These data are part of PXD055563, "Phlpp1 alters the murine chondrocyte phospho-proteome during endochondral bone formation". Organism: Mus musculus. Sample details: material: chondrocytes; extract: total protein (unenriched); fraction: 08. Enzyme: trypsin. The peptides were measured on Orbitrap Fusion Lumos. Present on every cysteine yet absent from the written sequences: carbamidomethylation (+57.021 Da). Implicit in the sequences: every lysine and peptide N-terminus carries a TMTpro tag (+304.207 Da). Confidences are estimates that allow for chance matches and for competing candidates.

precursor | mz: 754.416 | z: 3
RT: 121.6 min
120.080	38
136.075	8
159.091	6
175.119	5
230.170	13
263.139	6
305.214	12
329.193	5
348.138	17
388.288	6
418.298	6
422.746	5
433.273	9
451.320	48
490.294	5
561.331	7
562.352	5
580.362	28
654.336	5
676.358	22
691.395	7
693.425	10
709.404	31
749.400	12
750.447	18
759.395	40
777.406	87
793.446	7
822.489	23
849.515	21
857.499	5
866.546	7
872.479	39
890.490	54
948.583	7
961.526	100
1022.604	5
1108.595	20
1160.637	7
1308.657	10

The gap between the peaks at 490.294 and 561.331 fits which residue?
The peaks are 71.037 apart, matching alanine (A) with residue mass 71.037.

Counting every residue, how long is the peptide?
15 residues.

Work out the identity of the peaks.
ion	m/z
y1 +K	451.320
y2 +E	580.362
y3 +E	709.404
y4 +L	822.489
y6 +SL	1022.604
y11^2	793.446
b1 +Q	433.273
b2 +G	490.294
b3 +A	561.331
b4 +D	676.358
b5 +T	777.406
b6 +L	890.490
b7 +A	961.526
b8 +F	1108.595
y2-H2O	562.352
y3-H2O	691.395
b5-H2O	759.395
b6-H2O	872.479
b10-H2O	1308.657
immonium F	120.080
tag ion	305.214

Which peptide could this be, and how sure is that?
QGADTLAFMSLLEEK (0.99)
Probably mixed in: LGFAGVVQEISFGTTK, charge 3, m/z 754.77; its peaks: b4 693.425, b5 750.447, b6 849.515, y5 857.499, b7 948.583